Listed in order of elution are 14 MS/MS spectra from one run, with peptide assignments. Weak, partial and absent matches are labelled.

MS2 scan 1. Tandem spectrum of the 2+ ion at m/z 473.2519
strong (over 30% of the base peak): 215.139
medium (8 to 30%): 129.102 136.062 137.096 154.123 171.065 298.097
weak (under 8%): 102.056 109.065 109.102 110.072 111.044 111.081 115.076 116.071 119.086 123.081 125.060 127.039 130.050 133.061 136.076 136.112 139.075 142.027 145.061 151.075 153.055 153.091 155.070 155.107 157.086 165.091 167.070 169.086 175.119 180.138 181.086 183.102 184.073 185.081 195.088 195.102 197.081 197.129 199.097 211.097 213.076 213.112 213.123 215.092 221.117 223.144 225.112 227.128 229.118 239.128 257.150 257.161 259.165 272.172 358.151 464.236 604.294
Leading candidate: unidentified

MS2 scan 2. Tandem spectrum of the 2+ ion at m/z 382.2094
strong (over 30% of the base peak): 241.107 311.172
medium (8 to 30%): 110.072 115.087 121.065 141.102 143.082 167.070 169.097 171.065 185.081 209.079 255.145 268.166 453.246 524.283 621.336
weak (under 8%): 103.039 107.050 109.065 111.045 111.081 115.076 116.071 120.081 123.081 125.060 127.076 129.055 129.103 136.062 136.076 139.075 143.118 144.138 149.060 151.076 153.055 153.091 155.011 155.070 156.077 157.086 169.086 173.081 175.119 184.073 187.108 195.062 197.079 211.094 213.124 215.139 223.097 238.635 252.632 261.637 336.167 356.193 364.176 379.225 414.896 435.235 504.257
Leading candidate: AAPAPTHV
Estimated probability: 95%
Matched intensity: 27%
Bonds covered: 5 of 7
Protein: Neurosecretory protein VGF (Vgf, Q0VGU4)
Protein's organism: Mus musculus
Labelled peaks: imm(H) (110.072), a2 (115.087), b2 (143.082), y2 (255.145), b4 (311.172), internal PTH (336.167), y3 (356.193), y4-H2O (435.235), y4 (453.246), internal PAPTH (504.257), y5 (524.283), y6 (621.336)

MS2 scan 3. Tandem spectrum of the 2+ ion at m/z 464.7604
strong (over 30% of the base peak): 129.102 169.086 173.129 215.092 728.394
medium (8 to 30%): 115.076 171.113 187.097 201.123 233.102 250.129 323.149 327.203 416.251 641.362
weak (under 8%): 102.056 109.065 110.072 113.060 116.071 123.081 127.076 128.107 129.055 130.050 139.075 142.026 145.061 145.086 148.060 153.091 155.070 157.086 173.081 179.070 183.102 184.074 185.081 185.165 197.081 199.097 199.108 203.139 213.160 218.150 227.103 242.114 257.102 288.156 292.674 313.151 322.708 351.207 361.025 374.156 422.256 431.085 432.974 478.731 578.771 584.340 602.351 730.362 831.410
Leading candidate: SISGPAPTKA
Estimated probability: 90%
Matched intensity: 40%
Bonds covered: 5 of 9
Protein: Synapsin-1 (Syn1, O88935)
Protein's organism: Mus musculus
Labelled peaks: a2 (173.129), b2 (201.123), y2 (218.150), internal SGP (242.114), b3 (288.156), y6^2+ (292.674), internal SGPA (313.151), internal PTK (327.203), y4 (416.251), y6 (584.340), y7 (641.362), y8 (728.394)

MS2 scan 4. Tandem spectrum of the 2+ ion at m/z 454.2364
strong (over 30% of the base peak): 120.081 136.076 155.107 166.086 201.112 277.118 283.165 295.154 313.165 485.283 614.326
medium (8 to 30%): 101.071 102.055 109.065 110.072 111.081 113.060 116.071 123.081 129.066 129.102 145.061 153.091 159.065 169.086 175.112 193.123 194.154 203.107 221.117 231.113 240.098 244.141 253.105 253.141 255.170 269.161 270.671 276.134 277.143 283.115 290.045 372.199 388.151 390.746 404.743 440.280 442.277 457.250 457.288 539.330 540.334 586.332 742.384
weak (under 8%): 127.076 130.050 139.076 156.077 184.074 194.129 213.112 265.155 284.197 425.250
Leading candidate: not identified

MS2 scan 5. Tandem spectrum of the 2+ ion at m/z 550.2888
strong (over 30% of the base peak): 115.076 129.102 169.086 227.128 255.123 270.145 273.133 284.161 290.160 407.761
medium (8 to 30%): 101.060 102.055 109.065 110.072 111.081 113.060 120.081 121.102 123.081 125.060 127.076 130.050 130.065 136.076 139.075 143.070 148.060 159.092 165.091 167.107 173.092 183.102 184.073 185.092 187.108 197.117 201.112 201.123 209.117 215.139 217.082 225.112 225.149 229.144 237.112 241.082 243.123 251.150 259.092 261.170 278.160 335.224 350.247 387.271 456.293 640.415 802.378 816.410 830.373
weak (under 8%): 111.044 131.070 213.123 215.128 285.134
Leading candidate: no reliable match

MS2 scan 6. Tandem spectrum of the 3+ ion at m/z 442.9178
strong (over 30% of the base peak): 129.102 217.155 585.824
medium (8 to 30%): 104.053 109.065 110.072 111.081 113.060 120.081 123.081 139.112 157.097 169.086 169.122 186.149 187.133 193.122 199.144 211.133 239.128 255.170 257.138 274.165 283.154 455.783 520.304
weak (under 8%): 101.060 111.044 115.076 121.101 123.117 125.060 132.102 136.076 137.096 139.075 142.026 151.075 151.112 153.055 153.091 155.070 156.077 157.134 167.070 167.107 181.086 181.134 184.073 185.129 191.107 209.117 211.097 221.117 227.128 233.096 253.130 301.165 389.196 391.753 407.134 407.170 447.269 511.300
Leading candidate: GVMEQLGIARPR
Estimated probability: 90%
Matched intensity: 26%
Bonds covered: 4 of 11
Protein: Neuroendocrine protein 7B2 (Scg5, P12961)
Protein's organism: Mus musculus
Labelled peaks: imm(M) (104.053), a2 (129.102), b2 (157.097), y7^2+ (391.753), y8-NH3^2+ (447.269), y8^2+ (455.783), y9-H2O^2+ (511.300), y9^2+ (520.304), y10^2+ (585.824)

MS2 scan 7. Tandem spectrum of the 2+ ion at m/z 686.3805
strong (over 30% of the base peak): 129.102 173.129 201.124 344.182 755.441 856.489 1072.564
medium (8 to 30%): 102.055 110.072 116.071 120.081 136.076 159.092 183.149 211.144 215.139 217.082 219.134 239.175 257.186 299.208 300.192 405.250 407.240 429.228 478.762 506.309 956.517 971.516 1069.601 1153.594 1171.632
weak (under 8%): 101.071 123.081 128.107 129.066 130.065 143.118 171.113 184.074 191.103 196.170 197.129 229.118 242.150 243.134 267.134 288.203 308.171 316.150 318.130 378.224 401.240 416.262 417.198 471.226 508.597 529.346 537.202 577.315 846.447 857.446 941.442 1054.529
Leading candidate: SIVTDTPELQRL
Estimated probability: 99%
Matched intensity: 55%
Bonds covered: 8 of 11
Protein: LIM zinc-binding domain-containing Nebulette (Nebl, Q9DC07)
Protein's organism: Mus musculus
Labelled peaks: imm(Q) (101.071), imm(E) (102.055), a2 (173.129), b2 (201.124), internal EL-CO (215.139), internal TD (217.082), internal LQ (242.150), internal EL (243.134), y2 (288.203), b3 (300.192), internal VTD (316.150), internal TDT (318.130), y6^2+ (378.224), b4 (401.240), y3 (416.262), internal VTDT (417.198), y4 (529.346), y10-H2O^2+ (577.315), y6 (755.441), y7 (856.489), y8 (971.516), y9 (1072.564), y10 (1171.632)
Likely co-fragmented peptide: AVHVVPDQLM(ox)TF, charge 2, m/z 686.85; its peaks: b2 (171.113), y2 (267.134), b3 (308.171), b4 (407.240), b5 (506.309), b8 (846.447)

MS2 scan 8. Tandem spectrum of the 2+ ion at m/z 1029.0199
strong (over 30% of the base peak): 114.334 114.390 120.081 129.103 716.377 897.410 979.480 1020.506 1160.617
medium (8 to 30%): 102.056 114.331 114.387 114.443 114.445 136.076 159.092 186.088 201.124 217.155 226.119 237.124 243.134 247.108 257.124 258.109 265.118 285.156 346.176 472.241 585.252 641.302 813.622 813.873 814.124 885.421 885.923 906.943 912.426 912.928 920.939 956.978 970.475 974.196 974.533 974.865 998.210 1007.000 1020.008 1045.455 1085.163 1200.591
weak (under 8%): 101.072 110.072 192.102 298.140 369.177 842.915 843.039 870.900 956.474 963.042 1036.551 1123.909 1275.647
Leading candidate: YTVFDRDNNRVGFANAVV
Estimated probability: 90%
Matched intensity: 48%
Bonds covered: 8 of 17
Protein: Cathepsin D (Ctsd, P18242)
Protein's organism: Mus musculus
Labelled peaks: imm(F) (120.081), imm(Y) (136.076), internal AN (186.088), internal TV (201.124), y2 (217.155), a2 (237.124), b2-H2O (247.108), internal ANA (257.124), b2 (265.118), internal NAV (285.156), b3-H2O (346.176), b10^2+ (641.302), y13^2+ (716.377), b15^2+ (885.421), b15^2+ isotope (885.923), b7 (897.410), b16-NH3^2+ (912.426), b16-NH3^2+ isotope (912.928), b16^2+ (920.939), b17^2+ (970.475), parent-H2O^2+ (1020.008), parent-NH3^2+ (1020.506), y11 (1160.617), y12 (1275.647)

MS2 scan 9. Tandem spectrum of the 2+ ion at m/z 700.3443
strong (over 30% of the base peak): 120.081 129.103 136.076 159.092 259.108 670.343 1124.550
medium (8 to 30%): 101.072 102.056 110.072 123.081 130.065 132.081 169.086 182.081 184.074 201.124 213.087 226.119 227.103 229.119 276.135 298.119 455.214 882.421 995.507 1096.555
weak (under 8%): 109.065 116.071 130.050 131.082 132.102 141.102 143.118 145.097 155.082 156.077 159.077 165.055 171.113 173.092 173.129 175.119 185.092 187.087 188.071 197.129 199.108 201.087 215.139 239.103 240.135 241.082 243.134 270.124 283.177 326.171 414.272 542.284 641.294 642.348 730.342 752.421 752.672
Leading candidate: ARQWQPDIEWA
Estimated probability: 95%
Matched intensity: 39%
Bonds covered: 5 of 10
Protein: NADH dehydrogenase [ubiquinone] iron-sulfur protein 2, mitochondrial (Ndufs2, Q91WD5)
Protein's organism: Mus musculus
Labelled peaks: imm(Q) (101.072), imm(E) (102.056), imm(W) (159.092), y2 (276.135), internal PDI (326.171), internal PDIE (455.214), b4 (542.284), internal PDIEW (641.294), a5 (642.348), b5 (670.343), y6 (730.342), b7 (882.421), b8 (995.507), a9 (1096.555), b9 (1124.550)

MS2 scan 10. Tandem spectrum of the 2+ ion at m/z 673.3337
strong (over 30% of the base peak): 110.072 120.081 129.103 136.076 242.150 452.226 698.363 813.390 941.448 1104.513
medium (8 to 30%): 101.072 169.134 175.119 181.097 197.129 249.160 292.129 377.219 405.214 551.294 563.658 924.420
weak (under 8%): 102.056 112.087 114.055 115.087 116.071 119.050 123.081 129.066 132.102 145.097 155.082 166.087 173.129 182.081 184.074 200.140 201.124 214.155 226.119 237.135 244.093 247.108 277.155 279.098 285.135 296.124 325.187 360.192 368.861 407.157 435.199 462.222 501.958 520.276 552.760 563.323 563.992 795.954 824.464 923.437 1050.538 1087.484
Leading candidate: no reliable match

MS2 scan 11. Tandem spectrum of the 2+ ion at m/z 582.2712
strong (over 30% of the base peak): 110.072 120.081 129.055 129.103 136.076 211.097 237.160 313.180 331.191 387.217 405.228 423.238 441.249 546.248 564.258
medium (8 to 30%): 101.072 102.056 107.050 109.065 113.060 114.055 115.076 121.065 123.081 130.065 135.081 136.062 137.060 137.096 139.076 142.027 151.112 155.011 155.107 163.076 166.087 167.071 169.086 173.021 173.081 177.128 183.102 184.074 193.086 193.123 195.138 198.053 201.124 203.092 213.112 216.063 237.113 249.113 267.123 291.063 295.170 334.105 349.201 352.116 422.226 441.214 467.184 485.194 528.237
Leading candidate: not identified

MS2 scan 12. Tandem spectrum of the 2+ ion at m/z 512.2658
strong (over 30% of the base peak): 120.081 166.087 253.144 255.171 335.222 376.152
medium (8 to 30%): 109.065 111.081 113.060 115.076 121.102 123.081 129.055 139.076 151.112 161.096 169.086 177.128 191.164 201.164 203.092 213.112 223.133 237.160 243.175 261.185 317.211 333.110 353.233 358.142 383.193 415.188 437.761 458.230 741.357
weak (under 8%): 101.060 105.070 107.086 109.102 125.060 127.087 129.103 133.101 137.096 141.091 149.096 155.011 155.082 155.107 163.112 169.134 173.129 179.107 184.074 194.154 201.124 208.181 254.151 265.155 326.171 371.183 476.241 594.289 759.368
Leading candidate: GPVEGAFTVF
Estimated probability: 80%
Labelled peaks: imm(F) (120.081), a2 (127.087), b2 (155.082), y1 (166.087), b3 (254.151), y2 (265.155), internal PVE (326.171), b4 (383.193), b8-H2O (741.357), b8 (759.368)

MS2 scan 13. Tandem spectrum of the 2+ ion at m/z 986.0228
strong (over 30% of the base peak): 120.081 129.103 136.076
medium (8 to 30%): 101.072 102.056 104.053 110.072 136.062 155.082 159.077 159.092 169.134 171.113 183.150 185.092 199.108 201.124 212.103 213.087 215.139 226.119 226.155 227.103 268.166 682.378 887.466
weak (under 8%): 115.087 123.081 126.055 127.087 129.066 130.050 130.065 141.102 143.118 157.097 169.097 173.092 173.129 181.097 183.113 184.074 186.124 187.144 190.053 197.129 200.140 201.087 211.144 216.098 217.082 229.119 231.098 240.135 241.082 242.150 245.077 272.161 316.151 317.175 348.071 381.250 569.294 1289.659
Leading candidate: TEAPGLIPSFAPGVGMGVLGT
Estimated probability: 60%
Labelled peaks: y1-H2O (102.056), imm(M) (104.053), imm(F) (120.081), y2-H2O (159.077), b2-H2O (213.087), internal APG (226.119), b2 (231.098), internal PGL (268.166), y3-H2O (272.161), internal PGLI (381.250), b6 (569.294), b7 (682.378), y10 (887.466), y14 (1289.659)

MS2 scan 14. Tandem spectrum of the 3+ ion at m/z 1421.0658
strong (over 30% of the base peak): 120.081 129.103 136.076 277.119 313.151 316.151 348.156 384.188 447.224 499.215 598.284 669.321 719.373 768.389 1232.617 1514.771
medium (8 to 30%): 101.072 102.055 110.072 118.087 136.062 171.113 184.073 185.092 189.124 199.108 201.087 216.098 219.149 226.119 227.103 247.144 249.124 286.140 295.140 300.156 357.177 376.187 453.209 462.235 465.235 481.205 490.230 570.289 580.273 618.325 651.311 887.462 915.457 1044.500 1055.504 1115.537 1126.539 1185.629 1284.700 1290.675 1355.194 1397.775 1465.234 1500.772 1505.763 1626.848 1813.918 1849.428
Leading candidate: none found

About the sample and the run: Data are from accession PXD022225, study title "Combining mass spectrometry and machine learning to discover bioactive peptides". Derived from Mus musculus. Sample details: material: brain; strain: C57BL/KS; genotype: Lepr db/+; health: lean control; time: age 15 weeks. Protease: none. How were the ions fragmented? By HCD.